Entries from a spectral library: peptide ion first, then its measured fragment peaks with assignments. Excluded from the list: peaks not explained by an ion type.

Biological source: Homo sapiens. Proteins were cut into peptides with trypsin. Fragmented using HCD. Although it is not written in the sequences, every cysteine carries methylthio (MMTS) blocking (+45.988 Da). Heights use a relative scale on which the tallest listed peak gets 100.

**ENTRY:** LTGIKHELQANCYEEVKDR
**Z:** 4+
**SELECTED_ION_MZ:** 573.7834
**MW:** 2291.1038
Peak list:
136.076  90 "Imm-Y"
175.118  58 "y1"
187.143  84 "a2"
197.128  14 "b2-H2O"
215.139  47 "b2"
242.149  21 "int. LQ"
259.158  14 "y4++"
290.144  28 "y2"
388.201  19 "y6++"
390.220  21 "b7++"
418.241  60 "y3"
469.734  14 "y7++"
502.280  21 "b9-NH3++"
517.310  49 "y4"
544.231  13 "y8++"
601.247  28 "y9++"
603.335  13 "b11++"
628.333  14 "y5-H2O"
636.629  14 "y15+++"
636.765  30 "y10++"
646.351  80 "y5"
677.836  16 "b12++"
691.798  17 "y11-H2O++"
692.281  20 "y11-NH3++"
693.328  51 "y17+++"
700.803  16 "y11++"
727.014  50 "y18+++"
757.384  21 "y6-H2O"
775.393  100 "y6"
779.443  31 "b7"
890.384  25 "y14++"
938.456  48 "y7"
1087.443  29 "y8"
1201.498  25 "y9"
1272.534  23 "y10"
Certainty: 0.99

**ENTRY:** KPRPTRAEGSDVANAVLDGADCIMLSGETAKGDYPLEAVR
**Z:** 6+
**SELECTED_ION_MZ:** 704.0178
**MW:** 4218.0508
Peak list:
136.076  10 "Imm-Y"
173.056  7 "int. DG"
175.117  5 "y1"
186.087  7 "int. AN"
229.117  7 "int. LD"
244.093  9 "int. DGA"
286.138  8 "int. DVA"
342.703  7 "y6++"
345.224  6 "y3"
359.118  10 "int. DGAD"
378.113  6 "int. DCI"
474.266  10 "y4"
493.927  17 "b14+++"
517.605  15 "b15+++"
587.352  5 "y5"
598.313  25 "b11++"
647.846  26 "b12++"
660.348  5 "y12++"
660.850  6 "y12++ isotope"
683.364  44 "b13++"
684.395  20 "y6"
724.873  6 "y13++"
740.386  66 "b14++"
753.382  22 "y14++"
753.886  24 "y14++ isotope"
775.904  100 "b15++"
787.898  7 "y15-H2O++"
796.898  64 "y15++"
816.924  6 "b16-NH3++"
825.438  57 "b16++"
847.460  16 "y7"
853.438  33 "y16++"
881.978  11 "b17++"
909.960  5 "y17-H2O++"
918.961  34 "y17++"
1019.515  25 "y9"
1050.007  9 "y19++"
1061.030  8 "b21++"
1107.523  7 "y20++"
1135.526  5 "b22++"
1147.615  11 "y10"
1218.643  5 "y11"
Certainty: 0.99

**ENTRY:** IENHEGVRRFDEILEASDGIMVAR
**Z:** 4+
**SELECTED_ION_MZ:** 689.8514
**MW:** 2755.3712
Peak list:
175.119  11 "y1"
203.066  3 "int. SD"
215.139  6 "a2"
229.129  5 "y2-NH3"
238.635  6 "y4++"
243.133  7 "b2"
246.155  12 "y2"
260.088  5 "int. SDG"
295.178  3 "y5++"
345.224  30 "y3"
476.264  100 "y4"
494.907  7 "b12+++"
532.601  5 "b13+++"
570.296  8 "b14+++"
589.347  12 "y5"
613.310  17 "b15+++"
636.987  5 "b16+++"
637.323  8 "b16+++ isotope"
646.369  38 "y6"
677.337  12 "b11++"
704.344  4 "b18+++"
723.351  3 "b19+++"
741.857  13 "b12++"
761.397  24 "y7"
798.399  25 "b13++"
830.418  5 "y8-H2O"
838.756  4 "y22+++"
848.427  20 "y8"
854.941  21 "b14++"
881.764  3 "y23+++"
901.455  3 "y9-H2O"
910.946  3 "b15-NH3++"
919.463  59 "y9"
954.980  28 "b16++"
989.487  5 "b17-H2O++"
998.498  7 "b17++"
1047.502  3 "b18-NH3++"
1048.514  5 "y10"
1056.008  17 "b18++"
1075.522  7 "b19-H2O++"
1084.522  49 "b19++"
1141.068  8 "b20++"
Certainty: 0.99

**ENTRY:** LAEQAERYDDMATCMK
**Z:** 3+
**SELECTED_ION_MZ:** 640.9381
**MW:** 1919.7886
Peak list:
129.102  45 "y1-H2O"
130.086  16 "y1-NH3"
136.075  6 "Imm-Y"
147.113  37 "y1"
157.133  81 "a2"
173.092  6 "int. AT"
185.128  62 "b2"
240.097  10 "int. EQ-H2O"
251.051  4 "int. TC"
258.109  6 "int. EQ"
260.141  4 "y2-H2O"
278.153  23 "y2"
314.171  8 "b3"
329.145  5 "int. AEQ"
427.148  24 "y3"
528.195  20 "y4"
596.271  4 "b10++"
599.233  12 "y5"
704.768  14 "y11++"
730.275  15 "y6"
740.288  43 "y12++"
795.302  7 "y13-H2O++"
795.803  17 "y13-NH3++"
804.318  41 "y13++"
845.295  11 "y7"
859.831  20 "y14-H2O++"
868.840  85 "y14++"
895.347  6 "y15-H2O++"
895.848  10 "y15-NH3++"
904.357  100 "y15++"
960.336  6 "y8"
1123.395  5 "y9"
Certainty: 0.99